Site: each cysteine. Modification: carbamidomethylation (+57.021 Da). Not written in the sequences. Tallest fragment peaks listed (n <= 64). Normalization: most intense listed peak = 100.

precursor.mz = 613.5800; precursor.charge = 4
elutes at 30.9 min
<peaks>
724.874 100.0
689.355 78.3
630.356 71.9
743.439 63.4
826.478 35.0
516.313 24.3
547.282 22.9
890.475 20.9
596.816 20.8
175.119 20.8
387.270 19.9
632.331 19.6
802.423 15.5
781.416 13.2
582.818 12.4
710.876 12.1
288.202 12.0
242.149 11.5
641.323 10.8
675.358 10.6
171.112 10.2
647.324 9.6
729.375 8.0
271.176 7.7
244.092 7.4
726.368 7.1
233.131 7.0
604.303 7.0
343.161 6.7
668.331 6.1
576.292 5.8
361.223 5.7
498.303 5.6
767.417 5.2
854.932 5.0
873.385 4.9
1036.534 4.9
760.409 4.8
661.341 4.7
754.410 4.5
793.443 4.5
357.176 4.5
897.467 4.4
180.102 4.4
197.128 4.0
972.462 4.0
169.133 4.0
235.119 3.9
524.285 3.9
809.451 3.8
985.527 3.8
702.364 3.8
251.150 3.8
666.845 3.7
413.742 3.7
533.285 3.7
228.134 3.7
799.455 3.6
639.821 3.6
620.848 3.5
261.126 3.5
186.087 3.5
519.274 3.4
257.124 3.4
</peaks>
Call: LGAFYHLPHGVANALM(ox)INEVIR 0.99
Monoisotopic mass: 2450.2893 Da; Error: +0.7 ppm; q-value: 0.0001; Species: Acetivibrio thermocellus; Order taken from the database: L1-G2, F4-L7, P8-H9
Ions assigned: 175.119 y1, 288.202 y2, 387.270 y3, 516.313 y4, 630.356 y5, 743.439 y6, 890.475 y7, 171.112 b2, 242.149 b3, 802.423 b7, 1036.534 b9, 547.282 b10++, 596.816 b11++, 632.331 b12++, 689.355 b13++, 724.874 b14++, 781.416 b15++, 854.932 b16++, 271.176 y2-NH3, 498.303 y4-H2O, 826.478 y7-CH4SO, 186.087 internal AN, 228.134 internal IN, 233.131 internal LM(ox)-CO, 235.119 internal PH, 244.092 internal NE, 251.150 internal HL, 257.124 internal ANA, 261.126 internal LM(ox), 343.161 internal NEV, 357.176 internal INE

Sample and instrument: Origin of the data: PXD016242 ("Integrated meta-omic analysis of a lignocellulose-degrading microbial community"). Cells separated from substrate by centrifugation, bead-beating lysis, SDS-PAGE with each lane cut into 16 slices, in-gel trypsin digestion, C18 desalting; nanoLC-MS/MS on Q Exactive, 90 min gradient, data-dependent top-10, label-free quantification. Recorded for this sample: organism: SEM1b microbial consortium (Ruminiclostridium thermocellum, Coprothermobacter proteolyticus, Methanothermobacter thermautotrophicus and others); material: cells from culture; medium: spruce cellulose medium; time: 18 h. The proteins underwent trypsin digestion. Precursors were fragmented using HCD; instrument: Q Exactive.